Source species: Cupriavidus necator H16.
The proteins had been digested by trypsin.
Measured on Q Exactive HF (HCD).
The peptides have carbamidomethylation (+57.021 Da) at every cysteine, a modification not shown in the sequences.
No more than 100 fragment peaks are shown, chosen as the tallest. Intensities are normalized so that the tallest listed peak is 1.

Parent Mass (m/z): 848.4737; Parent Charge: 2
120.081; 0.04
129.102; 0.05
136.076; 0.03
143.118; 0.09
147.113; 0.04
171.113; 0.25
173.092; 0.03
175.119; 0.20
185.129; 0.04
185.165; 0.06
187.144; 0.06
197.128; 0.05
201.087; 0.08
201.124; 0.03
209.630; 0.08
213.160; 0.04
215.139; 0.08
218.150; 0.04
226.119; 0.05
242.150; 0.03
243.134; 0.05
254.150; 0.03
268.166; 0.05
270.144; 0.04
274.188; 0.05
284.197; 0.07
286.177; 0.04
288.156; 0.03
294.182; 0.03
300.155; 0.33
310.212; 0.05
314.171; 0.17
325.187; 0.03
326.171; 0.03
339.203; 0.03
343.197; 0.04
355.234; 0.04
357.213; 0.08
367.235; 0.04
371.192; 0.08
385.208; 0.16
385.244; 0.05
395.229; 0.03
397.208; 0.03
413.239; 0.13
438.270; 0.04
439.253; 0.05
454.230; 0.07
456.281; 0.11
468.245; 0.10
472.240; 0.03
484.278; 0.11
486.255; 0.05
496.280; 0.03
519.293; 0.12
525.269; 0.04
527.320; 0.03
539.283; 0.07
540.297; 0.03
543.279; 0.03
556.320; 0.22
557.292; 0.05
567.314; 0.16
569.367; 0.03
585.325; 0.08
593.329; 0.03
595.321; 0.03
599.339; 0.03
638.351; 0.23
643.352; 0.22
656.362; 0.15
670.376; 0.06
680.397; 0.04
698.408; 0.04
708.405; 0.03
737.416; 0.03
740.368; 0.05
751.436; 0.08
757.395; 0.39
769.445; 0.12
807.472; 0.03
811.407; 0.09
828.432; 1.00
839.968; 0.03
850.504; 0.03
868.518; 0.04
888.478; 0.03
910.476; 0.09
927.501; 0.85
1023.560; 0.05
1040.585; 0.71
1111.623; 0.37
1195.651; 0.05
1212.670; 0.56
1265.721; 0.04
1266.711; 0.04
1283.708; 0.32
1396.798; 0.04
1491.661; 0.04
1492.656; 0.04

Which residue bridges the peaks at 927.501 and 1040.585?
Observed difference: 113.084. Matching residue: leucine or isoleucine (L/I). Residue mass: 113.084.

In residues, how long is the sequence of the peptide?
Peptide length = 17 residues.

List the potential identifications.
VAELATALVANSPNAVR (confidence 0.99)

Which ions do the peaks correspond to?
143.118 [a2+]; 171.113 [b2+]; 173.092 [int(AT)]; 175.119 [y1+]; 185.129 [int(LA)]; 185.165 [int(LV-CO)]; 201.087 [int(AE)]; 213.160 [int(LV)]; 215.139 [int(EL-CO)]; 243.134 [int(EL)]; 268.166 [int(LAT-H2O)]; 274.188 [y2+]; 284.197 [int(ALV)]; 286.177 [int(LAT)]; 300.155 [b3+]; 314.171 [int(AEL)]; 355.234 [int(ALVA)]; 357.213 [int(LATA)]; 385.208 [int(AELA)]; 385.244 [a4+]; 395.229 [b4-H2O+]; 413.239 [b4+]; 456.281 [a5+]; 484.278 [b5+]; 556.320 [y5+]; 567.314 [b6-H2O+]; 585.325 [b6+]; 638.351 [b7-H2O+]; 643.352 [y6+]; 656.362 [b7+]; 740.368 [y7-NH3+]; 751.436 [b8-H2O+]; 757.395 [y7+]; 769.445 [b8+]; 811.407 [y8-NH3+]; 828.432 [y8+]; 839.968 [prec-NH3++]; 850.504 [b9-H2O+]; 868.518 [b9+]; 910.476 [y9-NH3+]; 927.501 [y9+]; 1023.560 [y10-NH3+]; 1040.585 [y10+]; 1111.623 [y11+]; 1195.651 [y12-NH3+]; 1212.670 [y12+]; 1283.708 [y13+]; 1396.798 [y14+]

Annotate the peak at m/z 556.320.
That peak, m/z 556.320, is y5+: the last 5 residues (PNAVR), charge 1+.

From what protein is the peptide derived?
Enoyl-CoA hydratase/carnithine racemase (H16_A0179, Q0KF90), residues 193 to 209.

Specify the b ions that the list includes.
b2, b3, b4, b5, b6, b7, b8 and b9.

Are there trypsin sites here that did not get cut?
The peptide contains none.